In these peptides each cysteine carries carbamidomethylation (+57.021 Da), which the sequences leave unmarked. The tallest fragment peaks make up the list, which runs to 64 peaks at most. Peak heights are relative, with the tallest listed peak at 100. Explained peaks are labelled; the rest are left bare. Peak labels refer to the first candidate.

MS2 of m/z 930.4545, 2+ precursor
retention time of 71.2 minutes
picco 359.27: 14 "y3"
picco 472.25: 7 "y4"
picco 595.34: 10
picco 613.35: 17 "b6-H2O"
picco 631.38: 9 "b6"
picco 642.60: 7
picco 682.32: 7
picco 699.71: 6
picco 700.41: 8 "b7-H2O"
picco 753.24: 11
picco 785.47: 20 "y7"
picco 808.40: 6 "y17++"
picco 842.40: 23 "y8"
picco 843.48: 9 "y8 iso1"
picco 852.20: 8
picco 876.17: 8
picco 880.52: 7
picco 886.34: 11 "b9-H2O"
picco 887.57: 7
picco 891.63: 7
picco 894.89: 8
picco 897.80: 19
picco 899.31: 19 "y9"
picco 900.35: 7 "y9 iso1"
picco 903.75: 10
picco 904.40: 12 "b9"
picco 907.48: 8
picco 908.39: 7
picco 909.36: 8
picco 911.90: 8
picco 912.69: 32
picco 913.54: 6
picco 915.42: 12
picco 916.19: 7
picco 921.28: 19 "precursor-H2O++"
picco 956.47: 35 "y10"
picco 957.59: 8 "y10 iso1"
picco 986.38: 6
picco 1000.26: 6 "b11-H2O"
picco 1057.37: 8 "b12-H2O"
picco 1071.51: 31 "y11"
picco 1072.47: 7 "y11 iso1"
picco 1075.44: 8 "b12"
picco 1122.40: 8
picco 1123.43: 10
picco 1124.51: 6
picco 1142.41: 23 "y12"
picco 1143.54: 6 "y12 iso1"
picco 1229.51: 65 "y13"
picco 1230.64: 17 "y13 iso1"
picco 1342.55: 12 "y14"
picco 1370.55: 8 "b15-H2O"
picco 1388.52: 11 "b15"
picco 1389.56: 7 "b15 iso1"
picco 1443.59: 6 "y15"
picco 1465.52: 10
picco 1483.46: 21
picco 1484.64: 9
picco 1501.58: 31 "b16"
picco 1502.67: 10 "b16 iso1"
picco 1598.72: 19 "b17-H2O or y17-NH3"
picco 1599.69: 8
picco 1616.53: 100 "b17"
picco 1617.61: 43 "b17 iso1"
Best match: LMTATISADGGGPSEIDPK, probability 0.99
Formula: C78H130N20O30S
Monoisotopic mass: 1858.8982 Da
Mass error: -2.0 ppm

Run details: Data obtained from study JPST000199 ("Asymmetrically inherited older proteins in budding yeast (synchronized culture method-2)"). The analysed material came from Saccharomyces cerevisiae. The sample: run type: fraction series; material: daughter cells; time: one synchronized cell cycle from virgin G1 cells; fraction: 2. The peptides come from proteins digested with trypsin. What were the spectra measured on? LTQ Orbitrap. Fragment masses are of low resolution, good to about 0.5 m/z.